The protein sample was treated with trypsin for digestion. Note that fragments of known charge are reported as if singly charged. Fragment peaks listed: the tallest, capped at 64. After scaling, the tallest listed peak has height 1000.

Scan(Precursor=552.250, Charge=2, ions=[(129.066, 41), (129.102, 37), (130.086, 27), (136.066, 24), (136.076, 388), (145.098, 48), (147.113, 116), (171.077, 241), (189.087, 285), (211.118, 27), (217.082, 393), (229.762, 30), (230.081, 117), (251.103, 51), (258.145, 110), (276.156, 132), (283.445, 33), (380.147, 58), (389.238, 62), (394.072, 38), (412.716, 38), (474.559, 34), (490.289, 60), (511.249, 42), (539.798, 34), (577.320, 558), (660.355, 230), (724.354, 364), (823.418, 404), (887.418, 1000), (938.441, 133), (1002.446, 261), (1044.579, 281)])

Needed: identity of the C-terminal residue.
Lysine, written K.

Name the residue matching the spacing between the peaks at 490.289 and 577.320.
Gap of 87.031 observed, consistent with residue mass 87.032 for serine (S).

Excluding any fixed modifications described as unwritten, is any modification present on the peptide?
Yes, the following: oxidation on M4.

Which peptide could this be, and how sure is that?
- TDYM(ox)STLEK, almost certain, 99%

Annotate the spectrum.
  147.113 y1
  276.156 y2
  389.238 y3
  490.289 y4
  577.320 y5
  724.354 y6
  887.418 y7
  1002.446 y8
  217.082 b2
  380.147 b3
  129.102 y1-H2O
  130.086 y1-NH3
  258.145 y2-H2O
  660.355 y6-CH4SO
  823.418 y7-CH4SO
  189.087 a2
  136.076 imm. Y

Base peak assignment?
mz=887.418; ion=y7; description=the last 7 residues (YMSTLEK), charge 1+

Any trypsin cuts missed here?
Missed sites: 0.